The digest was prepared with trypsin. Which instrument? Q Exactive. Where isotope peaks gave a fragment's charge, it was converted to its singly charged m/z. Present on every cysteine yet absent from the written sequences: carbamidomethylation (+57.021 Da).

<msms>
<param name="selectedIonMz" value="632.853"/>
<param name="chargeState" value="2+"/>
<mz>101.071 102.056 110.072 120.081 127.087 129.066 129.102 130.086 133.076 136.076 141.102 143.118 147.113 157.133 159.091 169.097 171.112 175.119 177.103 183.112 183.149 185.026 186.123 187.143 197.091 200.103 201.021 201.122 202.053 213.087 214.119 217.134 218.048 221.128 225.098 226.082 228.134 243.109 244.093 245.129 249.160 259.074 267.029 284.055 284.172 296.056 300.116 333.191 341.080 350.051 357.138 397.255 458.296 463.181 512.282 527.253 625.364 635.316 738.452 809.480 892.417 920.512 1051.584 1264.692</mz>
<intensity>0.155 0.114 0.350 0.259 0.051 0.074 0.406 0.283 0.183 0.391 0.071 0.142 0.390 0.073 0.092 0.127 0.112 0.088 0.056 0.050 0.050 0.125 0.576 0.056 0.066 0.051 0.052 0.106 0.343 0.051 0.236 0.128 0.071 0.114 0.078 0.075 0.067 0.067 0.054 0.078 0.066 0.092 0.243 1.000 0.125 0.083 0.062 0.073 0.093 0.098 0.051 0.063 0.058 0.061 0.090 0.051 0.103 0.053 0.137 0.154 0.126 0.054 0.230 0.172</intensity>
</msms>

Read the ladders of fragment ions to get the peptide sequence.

Neutral precursor mass: 1263.691 Da, from m/z 632.853 at charge 2+.

y series read C-terminus first; origin at water plus a proton (19.018):
y1 147.113: +128.095 = K
y2 284.172: +137.059 = H
y3 397.255: +113.083 = L/I
y4 512.282: +115.027 = D
y5 625.364: +113.082 = L/I
y6 738.452: +113.088 = L/I
y7 809.480: +71.028 = A
y9 1051.584: +242.104 = a gap consistent with N + Q
The last y ion falls 213.11 short of MH+, which corresponds to a gap consistent with G + R, or N + V

Starting from a proton (1.007), the b series reads from the N-terminus:
b2 214.119: +213.112 = a gap consistent with G + R, or N + V
b? 527.253: +313.134 = an unresolved gap

These singly charged ions give only part of the sequence: [213.112][242.104]ALLDLHK. Leu and Ile weigh the same, so both are written L.

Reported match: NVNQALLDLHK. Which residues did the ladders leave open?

213.112: NV, 213.111 by calculation
242.104: NQ, 242.102 by calculation
Whole peptide: calculated 1263.694 Da, measured 1263.691.

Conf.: 0.99
Marked peaks:
immonium Q	101.07
immonium H	110.07
y1-H2O	129.10
y1-NH3	130.09
y1	147.11
a2	186.12
b2-NH3	197.09
b2	214.12
y2	284.17
y3	397.26
y4	512.28
b5	527.25
y5	625.36
y6	738.45
y7	809.48
y8-NH3	920.51
y9	1051.58
prec	1264.69